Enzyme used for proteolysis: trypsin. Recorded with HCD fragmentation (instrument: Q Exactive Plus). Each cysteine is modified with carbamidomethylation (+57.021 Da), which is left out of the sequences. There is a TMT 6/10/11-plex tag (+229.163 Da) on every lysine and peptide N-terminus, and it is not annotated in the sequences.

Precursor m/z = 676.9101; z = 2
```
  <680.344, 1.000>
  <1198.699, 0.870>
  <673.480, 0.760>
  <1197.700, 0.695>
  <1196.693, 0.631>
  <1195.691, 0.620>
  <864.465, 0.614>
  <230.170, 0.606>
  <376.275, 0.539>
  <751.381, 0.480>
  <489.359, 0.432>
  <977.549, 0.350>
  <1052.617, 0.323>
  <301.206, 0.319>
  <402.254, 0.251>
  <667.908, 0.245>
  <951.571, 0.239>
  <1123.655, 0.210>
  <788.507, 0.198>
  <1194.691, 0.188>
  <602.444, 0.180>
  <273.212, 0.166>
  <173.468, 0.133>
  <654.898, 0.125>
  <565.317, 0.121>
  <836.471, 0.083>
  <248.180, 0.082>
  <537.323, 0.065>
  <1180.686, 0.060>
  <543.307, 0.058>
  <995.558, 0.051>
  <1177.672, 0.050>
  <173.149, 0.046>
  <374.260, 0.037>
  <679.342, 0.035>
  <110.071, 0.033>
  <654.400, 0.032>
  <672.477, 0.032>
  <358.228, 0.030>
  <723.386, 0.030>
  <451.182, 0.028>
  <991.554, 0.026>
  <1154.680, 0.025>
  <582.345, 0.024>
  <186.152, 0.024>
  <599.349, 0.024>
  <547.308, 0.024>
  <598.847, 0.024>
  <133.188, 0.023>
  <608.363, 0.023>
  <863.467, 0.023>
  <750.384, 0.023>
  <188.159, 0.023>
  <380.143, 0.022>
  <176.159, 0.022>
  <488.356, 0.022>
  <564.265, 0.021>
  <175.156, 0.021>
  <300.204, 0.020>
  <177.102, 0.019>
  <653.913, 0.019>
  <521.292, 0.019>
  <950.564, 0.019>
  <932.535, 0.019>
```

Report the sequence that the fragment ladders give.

Neutral mass 1351.806 Da (precursor m/z 676.9101, 2+).

y series | from C-terminus | start H2O + H+ (19.018):
y1 376.275: +357.257 = K(+229.16)
y2 489.359: +113.084 = L/I
y3 602.444: +113.085 = L/I
y4 673.480: +71.036 = A
y5 788.507: +115.027 = D
y6 951.571: +163.064 = Y
y7 1052.617: +101.046 = T
Whole peptide (MH+) minus the last y ion: 300.20 = A with the terminal +229.16

b ladder, starting at 1.007 for a proton, read from the N-terminus:
b1 301.206: +300.199 = A with the terminal +229.16
b2 402.254: +101.048 = T
b3 565.317: +163.063 = Y
b4 680.344: +115.027 = D
b5 751.381: +71.037 = A
b6 864.465: +113.084 = L/I
b7 977.549: +113.084 = L/I
Delta mass, final b ion to full peptide (MH+ minus water): 357.25 = K(+229.16)

The matched peptide reads ATYDAIIK and has a calculated mass of 1351.812 Da. Note that the steps do not separate L from I.

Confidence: very high
Marked peaks:
230.17  whole tag
273.21  a1
301.21  b1
374.26  a2
376.28  y1
380.14  int(TYD)
402.25  b2
451.18  int(TYDA)
489.36  y2
537.32  a3
547.31  b3-H2O
565.32  b3
602.44  y3
667.91  prec-H2O^2
673.48  y4
680.34  b4
723.39  a5
751.38  b5
788.51  y5
836.47  a6
864.47  b6
951.57  y6
977.55  b7
1052.62  y7